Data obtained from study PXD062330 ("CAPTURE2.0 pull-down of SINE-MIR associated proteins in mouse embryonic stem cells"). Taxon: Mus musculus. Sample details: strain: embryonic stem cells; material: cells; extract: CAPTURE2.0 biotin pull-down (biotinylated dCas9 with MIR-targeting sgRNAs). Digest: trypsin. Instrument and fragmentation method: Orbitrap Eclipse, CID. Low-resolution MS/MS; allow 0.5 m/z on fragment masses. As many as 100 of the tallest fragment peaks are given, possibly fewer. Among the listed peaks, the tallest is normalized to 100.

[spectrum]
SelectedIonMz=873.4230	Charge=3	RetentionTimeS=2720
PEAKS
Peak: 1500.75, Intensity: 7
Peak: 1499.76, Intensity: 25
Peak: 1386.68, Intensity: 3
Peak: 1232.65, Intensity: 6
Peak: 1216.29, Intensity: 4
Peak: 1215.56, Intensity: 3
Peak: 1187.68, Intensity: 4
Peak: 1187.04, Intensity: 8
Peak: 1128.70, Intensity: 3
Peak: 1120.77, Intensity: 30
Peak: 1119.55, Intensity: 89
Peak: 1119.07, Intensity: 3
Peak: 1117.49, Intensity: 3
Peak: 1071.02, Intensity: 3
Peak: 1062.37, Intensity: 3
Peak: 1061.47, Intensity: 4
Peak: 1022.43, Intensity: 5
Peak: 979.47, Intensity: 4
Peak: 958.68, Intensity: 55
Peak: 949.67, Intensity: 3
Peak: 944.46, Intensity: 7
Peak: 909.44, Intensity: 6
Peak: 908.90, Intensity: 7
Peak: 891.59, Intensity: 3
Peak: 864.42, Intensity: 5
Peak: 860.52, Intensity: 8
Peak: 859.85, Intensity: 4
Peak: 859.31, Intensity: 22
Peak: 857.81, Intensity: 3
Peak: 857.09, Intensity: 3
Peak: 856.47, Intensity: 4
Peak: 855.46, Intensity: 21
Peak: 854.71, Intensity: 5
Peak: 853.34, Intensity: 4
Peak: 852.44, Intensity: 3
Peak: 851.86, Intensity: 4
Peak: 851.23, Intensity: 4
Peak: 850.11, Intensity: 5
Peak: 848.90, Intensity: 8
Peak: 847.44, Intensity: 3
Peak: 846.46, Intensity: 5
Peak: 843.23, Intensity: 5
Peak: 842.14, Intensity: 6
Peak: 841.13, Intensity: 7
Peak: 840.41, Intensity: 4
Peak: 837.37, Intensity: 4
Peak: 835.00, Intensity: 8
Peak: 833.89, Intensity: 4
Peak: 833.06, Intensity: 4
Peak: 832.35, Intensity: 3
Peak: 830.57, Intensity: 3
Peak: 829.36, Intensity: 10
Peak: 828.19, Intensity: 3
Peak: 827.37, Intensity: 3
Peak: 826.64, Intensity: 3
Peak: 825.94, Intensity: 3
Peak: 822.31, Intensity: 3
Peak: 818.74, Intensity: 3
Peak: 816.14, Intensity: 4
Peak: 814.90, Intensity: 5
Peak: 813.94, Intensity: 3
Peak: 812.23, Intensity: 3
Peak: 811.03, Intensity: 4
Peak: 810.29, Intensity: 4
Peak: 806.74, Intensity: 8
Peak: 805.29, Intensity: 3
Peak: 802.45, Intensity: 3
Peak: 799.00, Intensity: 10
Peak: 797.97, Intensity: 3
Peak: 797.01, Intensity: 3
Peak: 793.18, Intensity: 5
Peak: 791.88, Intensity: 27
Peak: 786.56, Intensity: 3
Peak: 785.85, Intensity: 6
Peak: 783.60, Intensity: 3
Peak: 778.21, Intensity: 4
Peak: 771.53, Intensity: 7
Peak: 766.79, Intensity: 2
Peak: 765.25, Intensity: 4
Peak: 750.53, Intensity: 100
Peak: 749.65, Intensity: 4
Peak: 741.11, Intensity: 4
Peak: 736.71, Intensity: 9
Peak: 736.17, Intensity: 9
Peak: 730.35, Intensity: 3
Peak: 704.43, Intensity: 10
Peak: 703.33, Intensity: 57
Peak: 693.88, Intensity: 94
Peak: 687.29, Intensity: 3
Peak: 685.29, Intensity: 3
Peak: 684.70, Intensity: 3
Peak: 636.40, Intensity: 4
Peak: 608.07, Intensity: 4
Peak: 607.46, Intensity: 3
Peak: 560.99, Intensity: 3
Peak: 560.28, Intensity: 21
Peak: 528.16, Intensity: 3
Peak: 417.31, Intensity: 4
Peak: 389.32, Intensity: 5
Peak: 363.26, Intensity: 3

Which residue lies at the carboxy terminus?
It is arginine (R).

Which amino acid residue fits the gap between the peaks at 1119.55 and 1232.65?
Difference 113.10, in line with leucine or isoleucine (L/I) (residue mass 113.08).

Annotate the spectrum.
{"363.26": "y3+ +STR", "703.33": "y6+ +PQD", "802.45": "y7+ +V", "1022.43": "y9+ +YG", "1119.55": "y10+ +P", "560.28": "y10++", "1232.65": "y11+ +I", "730.35": "b4+", "693.88": "b10++", "1499.76": "b11+ +I", "750.53": "b11++", "799.00": "b12++ +P", "958.68": "b15++ +YGV", "859.31": "y8+ or b5+", "704.43": "y6+ isotope", "1500.75": "b11+ isotope"}

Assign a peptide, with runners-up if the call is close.
(+229.16)-IYHSEPEEGDIPYGVPQDSTR [99%]